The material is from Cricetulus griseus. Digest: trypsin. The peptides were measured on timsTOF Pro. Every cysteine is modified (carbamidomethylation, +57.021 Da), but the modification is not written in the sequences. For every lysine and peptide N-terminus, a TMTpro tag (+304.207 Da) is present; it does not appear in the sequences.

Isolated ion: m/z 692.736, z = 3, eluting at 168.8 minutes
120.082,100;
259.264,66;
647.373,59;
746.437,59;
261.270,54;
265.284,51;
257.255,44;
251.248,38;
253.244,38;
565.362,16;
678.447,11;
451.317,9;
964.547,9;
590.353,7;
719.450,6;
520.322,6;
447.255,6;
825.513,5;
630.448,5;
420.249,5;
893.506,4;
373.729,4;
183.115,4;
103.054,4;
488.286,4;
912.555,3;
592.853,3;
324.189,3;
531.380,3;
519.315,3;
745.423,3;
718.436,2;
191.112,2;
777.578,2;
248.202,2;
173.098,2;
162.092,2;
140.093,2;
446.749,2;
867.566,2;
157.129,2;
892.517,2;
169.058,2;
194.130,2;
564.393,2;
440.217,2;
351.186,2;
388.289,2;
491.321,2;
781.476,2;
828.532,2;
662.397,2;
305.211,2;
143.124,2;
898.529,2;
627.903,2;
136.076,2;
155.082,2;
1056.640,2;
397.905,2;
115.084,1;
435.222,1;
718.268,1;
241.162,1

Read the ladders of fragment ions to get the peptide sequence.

The precursor ion at m/z 692.736 carries charge 3+, so its neutral mass is 2075.186 Da.

The y ions, taken from the C-terminus, build up from water plus a proton (19.018):
y1 451.317: +432.299 = K(+304.21)
y2 565.362: +114.045 = N
y3 678.447: +113.085 = L/I
y4 825.513: +147.066 = F
y5 912.555: +87.042 = S
Last y ion to whole peptide (MH+): 1163.64 = a gap (residues unknown)

Reading from the N-terminal end, the b series starts at a proton (1.007):
b1 420.249: +419.242 = D with the terminal +304.21
b2 519.315: +99.066 = V
b3 590.353: +71.038 = A
b4 647.373: +57.020 = G
b5 746.437: +99.064 = V
b6 893.506: +147.069 = F
b7 964.547: +71.041 = A

Joining the ladders at b 964.547 and y 912.555: 200.10 = a gap, perhaps A + E, or L/I + S, or T + V

From these steps alone: DVAGVFA{200.10}SFLNK. Each L may be isoleucine.

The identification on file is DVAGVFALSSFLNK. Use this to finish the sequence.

- LS: calculated 200.116, observed 200.10
Calculated mass 2075.191 Da; observed 2075.186 Da.

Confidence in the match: very strong
Explained peaks: 120.082 -> Imm-F, 647.373 -> b4, 746.437 -> b5, 565.362 -> y2, 678.447 -> y3, 451.317 -> y1, 964.547 -> b7, 590.353 -> b3, 825.513 -> y4, 420.249 -> b1, 893.506 -> b6, 912.555 -> y5, 519.315 -> b2, 491.321 -> a2, 435.222 -> internal-LSSF